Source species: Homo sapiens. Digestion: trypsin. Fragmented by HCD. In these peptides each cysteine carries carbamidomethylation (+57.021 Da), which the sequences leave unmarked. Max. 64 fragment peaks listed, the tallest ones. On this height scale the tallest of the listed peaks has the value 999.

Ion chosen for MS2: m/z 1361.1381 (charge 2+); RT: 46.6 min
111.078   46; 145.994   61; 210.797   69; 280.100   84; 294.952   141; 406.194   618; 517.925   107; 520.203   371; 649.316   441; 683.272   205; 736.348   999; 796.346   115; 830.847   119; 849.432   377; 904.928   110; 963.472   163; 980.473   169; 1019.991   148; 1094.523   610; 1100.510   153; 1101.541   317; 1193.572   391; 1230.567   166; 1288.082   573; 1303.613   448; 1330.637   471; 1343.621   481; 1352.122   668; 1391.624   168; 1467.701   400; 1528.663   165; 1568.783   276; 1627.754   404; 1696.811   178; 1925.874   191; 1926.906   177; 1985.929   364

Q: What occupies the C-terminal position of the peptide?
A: It is lysine (K).

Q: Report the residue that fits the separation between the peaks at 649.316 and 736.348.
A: Here the gap is 87.032, a match for serine (S) with its residue mass of 87.032.

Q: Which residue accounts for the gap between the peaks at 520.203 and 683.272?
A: The residue matching the gap of 163.069 is tyrosine (Y), residue mass 163.063.

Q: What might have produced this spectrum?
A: DFQEYLTQQTHHVNMISGSVSGDK [99%]

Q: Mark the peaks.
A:
y4	406.194
b4	520.203
y7	649.316
b5	683.272
y8	736.348
b6	796.346
y9	849.432
y18²⁺	963.472
y10	980.473
y19²⁺	1019.991
y11	1094.523
b19-NH3²⁺	1100.510
y20²⁺	1101.541
y12	1193.572
b22²⁺	1230.567
b23²⁺	1288.082
y23²⁺	1303.613
y13	1330.637
parent-H2O²⁺	1352.122
b11	1391.624
y14	1467.701
b12	1528.663
b13	1627.754
y16	1696.811
b16	1985.929